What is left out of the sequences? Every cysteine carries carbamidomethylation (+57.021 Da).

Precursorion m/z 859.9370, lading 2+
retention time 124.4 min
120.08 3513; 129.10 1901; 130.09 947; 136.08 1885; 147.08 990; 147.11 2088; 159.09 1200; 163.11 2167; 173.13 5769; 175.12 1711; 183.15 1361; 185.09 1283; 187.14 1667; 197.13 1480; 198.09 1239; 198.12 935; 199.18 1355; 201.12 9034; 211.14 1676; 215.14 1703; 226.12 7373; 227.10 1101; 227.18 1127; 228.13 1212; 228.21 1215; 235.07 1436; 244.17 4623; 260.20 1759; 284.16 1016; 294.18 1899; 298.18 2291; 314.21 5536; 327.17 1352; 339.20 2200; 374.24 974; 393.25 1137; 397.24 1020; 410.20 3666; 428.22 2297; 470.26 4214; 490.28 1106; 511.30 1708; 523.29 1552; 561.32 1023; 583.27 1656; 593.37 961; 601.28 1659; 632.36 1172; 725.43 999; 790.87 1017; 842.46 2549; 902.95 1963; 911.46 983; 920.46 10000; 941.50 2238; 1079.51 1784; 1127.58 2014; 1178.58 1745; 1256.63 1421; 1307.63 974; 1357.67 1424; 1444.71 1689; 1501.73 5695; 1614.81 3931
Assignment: [Acetyl]-GINTLVTYDMVPEPK
Match probability: 0.85
Chemical formula: C77H123N17O25S
Monoisotopic mass: 1717.8597 Da
Mass error: -0.1 ppm
Matched intensity: 20%
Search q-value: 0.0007
Protein match: Cytochrome c oxidase subunit 5A, mitochondrial (COX5A, P20674)
Location: 73-87
Peak annotations:
- y1-18, 129.10
- y1-17, 130.09
- Imm-Y, 136.08
- y1, 147.11
- y2, 244.17
- b3, 327.17
- b4-18, 410.20
- b4, 428.22
- y4, 470.26
- b5-18, 523.29
- y9, 1079.51
- y10, 1178.58

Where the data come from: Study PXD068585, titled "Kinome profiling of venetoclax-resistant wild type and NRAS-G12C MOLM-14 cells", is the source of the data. Sample: Homo sapiens. Conditions of this sample: strain: MOLM-14; material: cells; genotype: NRAS G12C; extract: multiplexed kinase inhibitor bead enrichment. enzyme=trypsin. The peptide ions were fragmented by HCD; the mass spectrometer was Q Exactive HF.